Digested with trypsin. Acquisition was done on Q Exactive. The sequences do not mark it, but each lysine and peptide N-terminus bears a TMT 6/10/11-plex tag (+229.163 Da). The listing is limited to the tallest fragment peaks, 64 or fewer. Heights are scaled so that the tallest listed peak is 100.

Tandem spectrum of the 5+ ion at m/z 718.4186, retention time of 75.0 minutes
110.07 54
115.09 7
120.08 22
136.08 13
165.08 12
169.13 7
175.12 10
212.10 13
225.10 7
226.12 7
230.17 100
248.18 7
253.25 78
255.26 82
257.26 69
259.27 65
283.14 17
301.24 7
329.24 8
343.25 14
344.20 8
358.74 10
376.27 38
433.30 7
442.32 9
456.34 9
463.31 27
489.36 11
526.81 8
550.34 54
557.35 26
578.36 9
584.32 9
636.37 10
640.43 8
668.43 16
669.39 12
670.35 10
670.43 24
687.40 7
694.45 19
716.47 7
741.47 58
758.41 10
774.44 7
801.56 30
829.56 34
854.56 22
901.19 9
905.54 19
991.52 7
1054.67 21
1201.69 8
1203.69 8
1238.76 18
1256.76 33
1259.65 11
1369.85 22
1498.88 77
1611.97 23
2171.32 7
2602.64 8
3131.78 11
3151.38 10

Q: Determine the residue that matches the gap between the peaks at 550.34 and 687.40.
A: The difference is 137.06, which corresponds to histidine (H), residue mass 137.06.

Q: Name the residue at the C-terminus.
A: K (lysine).

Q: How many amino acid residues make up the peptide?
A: Residue count: 23.

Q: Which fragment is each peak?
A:
mz,ion
110.07,imm. H
120.08,imm. F
230.17,tag ion
344.20,y4++
358.74,b2++
376.27,y1
463.31,y2
550.34,y3
578.36,b6++
669.39,y4-H2O
687.40,y4
716.47,b2
774.44,y5
801.56,a3
829.56,b3
901.19,b17+++
1054.67,b5
1238.76,b7-H2O
1256.76,b7
1369.85,b8
1498.88,b9
1611.97,b10

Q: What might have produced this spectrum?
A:
- EKIPQTTLELVLDKEFELSHSSK (prob. 99%)

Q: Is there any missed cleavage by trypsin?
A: Missed after K2 and K14; count 2.